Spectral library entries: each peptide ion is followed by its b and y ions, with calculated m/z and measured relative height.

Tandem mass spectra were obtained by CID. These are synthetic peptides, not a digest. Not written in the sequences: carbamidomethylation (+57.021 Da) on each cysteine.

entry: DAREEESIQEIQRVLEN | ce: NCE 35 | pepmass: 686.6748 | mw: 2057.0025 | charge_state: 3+
          m/z    norm. int.         label
=========================================
      262.103            48            y2
      301.132             1        b5(2+)
      315.682             1        y5(2+)
      343.172             2            b3
      365.654             1        b6(2+)
      375.187            43            y3
      379.711             2        y6(2+)
      409.170             1        b7(2+)
      436.253             2        y7(2+)
      465.712             7        b8(2+)
      472.215             1            b4
      474.256            21            y4
      500.775             2        y8(2+)
      564.804             9        y9(2+)
      594.262            48       b10(2+)
      601.258             7            b5
      621.346             9       y10(2+)
      630.357            46            y5
      650.804            56       b11(2+)
      664.862             3       y11(2+)
      714.834            38       b12(2+)
      729.383             1       y12(2+)
      730.300             5            b6
      758.416            33            y6
      792.884           115       b13(2+)
      793.905            25       y13(2+)
      817.332             5            b7
      842.418           426       b14(2+)
      858.426             2       y14(2+)
      871.500            11            y7
      898.961          1000       b15(2+)
      930.416            14            b8
      936.477             1       y15(2+)
      963.482           811       b16(2+)
     1000.542             8            y8
     1058.475             5            b9
     1128.601             3            y9
     1187.517             9           b10
     1241.685             1           y10
     1300.602             1           b11
     1328.717             1           y11
     1584.761             1           b13
//

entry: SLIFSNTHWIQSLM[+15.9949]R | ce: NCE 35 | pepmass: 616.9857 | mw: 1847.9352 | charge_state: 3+
          m/z    norm. int.         label
=========================================
      175.119             1            y1
      201.123            65            b2
      218.123             1        y3(2+)
      314.207            75            b3
      322.154             7            y2
      325.668             4        y5(2+)
      382.210             5        y6(2+)
      435.238            12            y3
      450.732             2        b8(2+)
      461.276            23            b4
      475.250             6        y7(2+)
      522.270            38            y4
      543.772            23        b9(2+)
      543.779            23        y8(2+)
      548.308            10            b5
      594.303            26        y9(2+)
      600.314            58       b10(2+)
      650.329            80            y5
      651.325            64       y10(2+)
      662.351            10            b6
      664.343            27       b11(2+)
      694.841           123       y11(2+)
      707.859            13       b12(2+)
      763.398             8            b7
      763.413             8            y6
      764.401             7       b13(2+)
      768.375           882       y12(2+)
      824.917          1000       y13(2+)
      837.919             6       b14(2+)
      881.459             4       y14(2+)
      900.457             4            b8
      949.492             7            y7
     1086.537            17            b9
     1086.551            17            y8
     1199.621             4           b10
//

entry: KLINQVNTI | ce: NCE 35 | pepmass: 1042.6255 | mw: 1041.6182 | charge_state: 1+
          m/z    norm. int.         label
=========================================
      347.193            13            y3
      355.270            60            b3
      446.261            12            y4
      469.313           147            b4
      574.320            31            y5
      597.372           193            b5
      688.362            85            y6
      696.440          1000            b6
      801.446            59            y7
      810.483           618            b7
      911.531           844            b8
      914.531            60            y8
//

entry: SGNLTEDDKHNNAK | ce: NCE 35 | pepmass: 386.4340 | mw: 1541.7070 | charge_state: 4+
          m/z    norm. int.         label
=========================================
      145.061           128            b2
      147.113            32            y1
      195.103            45        y5(3+)
      218.150            19            y2
      223.622           138        y4(2+)
      237.801            65        y6(3+)
      259.104           119            b3
      276.144           285        y7(3+)
      292.151            97        y5(2+)
      314.486           139        y8(3+)
      332.193            22            y3
      356.198           205        y6(2+)
      357.500            93        y9(3+)
      366.500            85       b10(3+)
      372.188           209            b4
      391.183            12       y10(3+)
      413.712           165        y7(2+)
      428.877           494       y11(3+)
      446.236            88            y4
      466.208            59       b13(3+)
      466.892           830       y12(3+)
      471.225           418        y8(2+)
      473.235            67            b5
      480.717            83        b9(2+)
      485.899           717       y13(3+)
      535.747          1000        y9(2+)
      549.247             7       b10(2+)
      583.295            54            y5
      586.271           393       y10(2+)
      602.278            19            b6
      606.268             5       b11(2+)
      642.813            56       y11(2+)
      663.289             3       b12(2+)
      711.390             6            y6
      717.305            16            b7
      826.417             1            y7
      832.332            10            b8
//

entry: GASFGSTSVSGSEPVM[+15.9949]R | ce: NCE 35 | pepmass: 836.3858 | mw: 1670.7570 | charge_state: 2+
          m/z    norm. int.         label
=========================================
      322.154            32            y2
      363.166             6            b4
      420.188            22            b5
      421.223             9            y3
      439.705             1        y8(2+)
      489.240            49        y9(2+)
      507.220            16            b6
      518.276           834            y4
      583.280            12       y11(2+)
      608.267            39            b7
      626.796             2       y12(2+)
      647.318           210            y5
      655.306            14       y13(2+)
      695.299            39            b8
      728.840           135       y14(2+)
      734.350           170            y6
      772.357           108       y15(2+)
      791.372           514            y7
      794.368           138            b9
      807.875            14       y16(2+)
      878.404          1000            y8
      881.400            97           b10
      938.421            25           b11
      977.472           213            y9
     1025.453            45           b12
     1064.504           280           y10
     1154.496           307           b13
     1165.552           135           y11
     1251.549             6           b14
     1252.584            64           y12
     1309.605            90           y13
     1350.617            37           b15
     1456.674             3           y14
     1497.653            42           b16
     1543.706             1           y15
//

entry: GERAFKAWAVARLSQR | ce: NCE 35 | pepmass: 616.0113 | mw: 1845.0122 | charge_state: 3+
          m/z    norm. int.         label
=========================================
      175.119            42            y1
      187.071            31            b2
      252.150             9        y4(2+)
      281.143            10        b5(2+)
      303.178            37            y2
      330.201            35        y5(2+)
      343.172           115            b3
      345.190            26        b6(2+)
      365.720            34        y6(2+)
      380.709           100        b7(2+)
      390.210            84            y3
      414.210            55            b4
      415.254            62        y7(2+)
      473.748           155        b8(2+)
      503.294           274            y4
      509.267           166        b9(2+)
      543.812           224        y9(2+)
      561.278           154            b5
      579.331           418       y10(2+)
      594.320            81       b11(2+)
      643.378           422       y11(2+)
      659.395            34            y5
      672.370           229       b12(2+)
      689.373           229            b6
      716.912           298       y12(2+)
      728.912            56       b13(2+)
      730.432            51            y6
      752.431          1000       y13(2+)
      760.410           177            b7
      772.428           151       b14(2+)
      829.500            51            y7
      830.481            73       y14(2+)
      836.458           794       b15(2+)
      900.537            27            y8
      946.489            49            b8
     1017.526            34            b9
     1086.617            10            y9
     1116.595            19           b10
     1157.654             3           y10
     1187.632            12           b11
     1285.749             6           y11
     1343.733             2           b12
     1543.849             1           b14
//

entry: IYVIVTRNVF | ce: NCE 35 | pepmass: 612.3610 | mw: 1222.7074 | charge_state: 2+
          m/z    norm. int.         label
=========================================
      265.155            30            y2
      277.155            98            b2
      376.223           101            b3
      379.198            16            y3
      423.266            16        b7(2+)
      474.287            20        y8(2+)
      480.287           352        b8(2+)
      489.307            67            b4
      529.821          1000        b9(2+)
      535.299            67            y4
      555.819             6        y9(2+)
      588.376            87            b5
      636.346           132            y5
      689.423            41            b6
      735.415           135            y6
      845.524            99            b7
      848.499           124            y7
      947.567           114            y8
      959.567           236            b8
     1058.636           121            b9
     1110.631             2            y9
//

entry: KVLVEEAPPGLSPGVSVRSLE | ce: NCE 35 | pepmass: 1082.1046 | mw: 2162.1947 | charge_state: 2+
          m/z    norm. int.         label
=========================================
      341.255             6            b3
      348.177             1            y3
      440.323            22            b4
      504.278            18            y4
      567.332             4       b11(2+)
      569.366            23            b5
      572.322             1       y11(2+)
      603.346             8            y5
      649.359             2       y13(2+)
      659.374             2       b13(2+)
      690.378            66            y6
      698.408           128            b6
      733.404            10       y15(2+)
      737.419             2       b15(2+)
      769.445           351            b7
      789.446             8            y7
      830.469             2       b17(2+)
      846.468            14            y8
      862.447             4       y17(2+)
      866.498            36            b8
      908.520            29       b18(2+)
      943.521           205            y9
      952.036            16       b19(2+)
      963.551             6            b9
      968.523            11       y19(2+)
     1008.578           143       b20(2+)
     1018.057            16       y20(2+)
     1020.572            14           b10
     1030.553           159           y10
     1133.656            82           b11
     1143.637            18           y11
     1200.658            82           y12
     1220.688            89           b12
     1297.711           108           y13
     1317.741             3           b13
     1374.763             4           b14
     1394.764          1000           y14
     1465.801           158           y15
     1473.831            33           b15
     1560.863             5           b16
     1594.844            59           y16
     1659.932            11           b17
     1723.886            56           y17
     1816.033             1           b18
     1822.954            23           y18
     1936.039             8           y19
//

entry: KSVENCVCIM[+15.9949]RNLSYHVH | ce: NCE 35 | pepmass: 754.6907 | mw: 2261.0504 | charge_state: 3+
          m/z    norm. int.         label
=========================================
      216.134             2            b2
      222.626             1        b4(2+)
      255.145            31            y2
      278.137             1        y4(2+)
      315.203             4            b3
      378.195             1        y6(2+)
      392.204            19            y3
      409.197             5        b7(2+)
      444.245            16            b4
      489.213             3        b8(2+)
      513.267            15        y8(2+)
      555.267            22            y4
      558.288             7            b5
      586.785             7        y9(2+)
      619.272             6       b10(2+)
      642.299            35            y5
      643.327            21       y10(2+)
      697.323            33       b11(2+)
      718.319            44            b6
      723.342            83       y11(2+)
      772.877            17       y12(2+)
      810.886            19       b13(2+)
      817.387            12            b7
      852.892            20       y13(2+)
      854.402            39       b14(2+)
      869.426            18            y7
      909.913            38       y14(2+)
      935.934           143       b15(2+)
      974.435            70       y15(2+)
      977.418            12            b8
     1004.464           282       b16(2+)
     1023.969            99       y16(2+)
     1025.528            18            y8
     1053.998          1000       b17(2+)
     1067.485           375       y17(2+)
     1090.502             5            b9
     1172.563             1            y9
     1237.537             3           b10
     1285.647             2           y10
     1393.638             1           b11
     1445.678             3           y11
     1620.766             1           b13
     1704.777             1           y13
     1870.861             1           b15
//

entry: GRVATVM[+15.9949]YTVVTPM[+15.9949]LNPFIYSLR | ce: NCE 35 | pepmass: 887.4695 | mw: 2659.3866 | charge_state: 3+
          m/z    norm. int.         label
=========================================
      288.203             8            y2
      313.198            10            b3
      366.197             9        b7(2+)
      375.235            54            y3
      384.235            12            b4
      448.255            20        y7(2+)
      485.283            37            b5
      498.253            23        b9(2+)
      505.277            30        y8(2+)
      538.298           222            y4
      547.787            94       b10(2+)
      561.819            24        y9(2+)
      584.352            54            b6
      597.321           113       b11(2+)
      647.845           190       b12(2+)
      651.382            60            y5
      683.863          1000       y11(2+)
      696.371            28       b13(2+)
      731.387            91            b7
      734.387           320       y12(2+)
      769.889            43       b14(2+)
      783.921           104       y13(2+)
      826.431           149       b15(2+)
      833.455           108       y14(2+)
      894.450            31            b8
      895.504           245            y7
      965.511            42       y16(2+)
      995.498            32            b9
     1005.513            82       b18(2+)
     1009.547           139            y8
     1062.055           107       b19(2+)
     1088.563            62       y18(2+)
     1094.566           144           b10
     1122.631            79            y9
     1139.087            18       y19(2+)
     1143.587           141       b20(2+)
     1174.605            16       y20(2+)
     1193.635           195           b11
     1243.645            44       b22(2+)
     1269.666            35           y10
     1294.682           275           b12
     1366.719           390           y11
     1391.735            11           b13
     1467.766            98           y12
     1538.771             7           b14
     1566.835            35           y13
     1651.855             2           b15
     1665.903             7           y14
     1765.898             7           b16
     1766.951             2           y15
//

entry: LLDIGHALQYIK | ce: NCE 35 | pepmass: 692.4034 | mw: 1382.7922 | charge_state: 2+
          m/z    norm. int.         label
=========================================
      227.175            56            b2
      260.197            45            y2
      325.187             2        b6(2+)
      342.202           327            b3
      368.224             2        y6(2+)
      417.248             5        b8(2+)
      423.260           147            y3
      436.753           109        y7(2+)
      455.286            29            b4
      465.264           102        y8(2+)
      481.277            14        b9(2+)
      512.308            56            b5
      521.806           435        y9(2+)
      551.319           130            y4
      562.809           137       b10(2+)
      579.319           859       y10(2+)
      619.351            18       b11(2+)
      635.861           262       y11(2+)
      649.367           163            b6
      664.403           233            y5
      720.404           157            b7
      735.440           318            y6
      833.488           138            b8
      872.499           382            y7
      929.520          1000            y8
      961.547           220            b9
     1042.604           200            y9
     1124.610           244           b10
     1157.631           299           y10
     1237.694           283           b11
     1270.715             6           y11
//

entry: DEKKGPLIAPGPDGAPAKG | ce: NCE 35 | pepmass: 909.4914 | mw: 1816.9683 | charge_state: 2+
          m/z    norm. int.         label
=========================================
      275.171             6            y3
      372.224           205            y4
      373.172            45            b3
      385.196            13        y9(2+)
      443.261            27            y5
      469.241             7       y11(2+)
      500.283           423            y6
      501.267           159            b4
      525.303            13       b10(2+)
      558.288            96            b5
      582.325            16       y13(2+)
      602.340            14       b12(2+)
      615.310            20            y7
      655.341             9            b6
      659.362            23       y15(2+)
      659.854            23       b13(2+)
      688.364            16       b14(2+)
      712.362            72            y8
      723.409           273       y16(2+)
      768.425            63            b7
      769.384           149            y9
      772.409            23       b16(2+)
      787.457           408       y17(2+)
      807.928            78       b17(2+)
      851.978           587       y18(2+)
      866.437          1000           y10
      871.975           842       b18(2+)
      881.509           593            b8
      937.474           703           y11
      952.546           561            b9
     1049.599            61           b10
     1050.558           150           y12
     1106.620            44           b11
     1163.642            26           y13
     1203.673            61           b12
     1260.695           216           y14
     1317.716           621           y15
     1318.700           860           b13
     1375.722            20           b14
     1445.811            90           y16
     1446.759           335           b15
     1543.812             1           b16
     1573.906             7           y17
     1614.849            19           b17
//

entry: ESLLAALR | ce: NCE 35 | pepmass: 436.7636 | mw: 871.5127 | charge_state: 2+
          m/z    norm. int.         label
=========================================
      175.119           131            y1
      215.642             1        y4(2+)
      217.082            21            b2
      272.184            17        y5(2+)
      288.203           444            y2
      328.726            57        y6(2+)
      330.166            48            b3
      359.240          1000            y3
      372.242             2        y7(2+)
      430.277           986            y4
      443.250            30            b4
      514.287            34            b5
      543.361           208            y5
      585.324            13            b6
      656.445            59            y6
      698.408            12            b7
      743.477             3            y7
//